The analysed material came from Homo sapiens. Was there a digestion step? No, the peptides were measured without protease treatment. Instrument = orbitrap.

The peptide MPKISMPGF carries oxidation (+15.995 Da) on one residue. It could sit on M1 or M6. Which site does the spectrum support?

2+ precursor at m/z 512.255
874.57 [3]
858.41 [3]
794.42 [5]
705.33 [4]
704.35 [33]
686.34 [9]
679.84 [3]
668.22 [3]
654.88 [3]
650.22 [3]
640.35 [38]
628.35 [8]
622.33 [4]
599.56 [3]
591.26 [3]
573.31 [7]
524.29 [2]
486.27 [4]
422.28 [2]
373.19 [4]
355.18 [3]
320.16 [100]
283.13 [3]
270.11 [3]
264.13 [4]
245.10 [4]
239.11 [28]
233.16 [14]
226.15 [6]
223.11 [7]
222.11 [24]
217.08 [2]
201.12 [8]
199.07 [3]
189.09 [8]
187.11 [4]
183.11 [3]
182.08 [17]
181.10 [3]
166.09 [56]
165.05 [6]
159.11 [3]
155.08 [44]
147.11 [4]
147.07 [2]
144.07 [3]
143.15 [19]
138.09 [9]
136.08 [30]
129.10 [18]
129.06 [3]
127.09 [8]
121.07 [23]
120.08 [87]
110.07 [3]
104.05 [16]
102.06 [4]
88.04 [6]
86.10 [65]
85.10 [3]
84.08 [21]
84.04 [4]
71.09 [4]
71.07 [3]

ion(s): b3 at 373.19, b4 at 486.27 and b5 at 573.31 | fits: M1 | does not fit: M6. The modification is assigned to M1: M(ox)PKISMPGF.

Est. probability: 0.99
Interpreted peaks:
* 320.16 = y3
* 120.08 = F immonium
* 86.10 = L/I immonium
* 166.09 = y1
* 155.08 = int. PG
* 640.35 = b6-CH4SO
* 704.35 = b6
* 84.08 = K-NH3 immonium
* 104.05 = M immonium
* 686.34 = b6-H2O
* 127.09 = int. PG-CO
* 201.12 = int. IS
* 573.31 = b5
* 223.11 = y2
* 226.15 = int. PK
* 794.42 = b8-CH4SO
* 486.27 = b4
* 373.19 = b3
* 245.10 = b2
* 183.11 = int. IS-H2O
* 181.10 = b2-CH4SO
* 858.41 = b8
* 355.18 = b3-H2O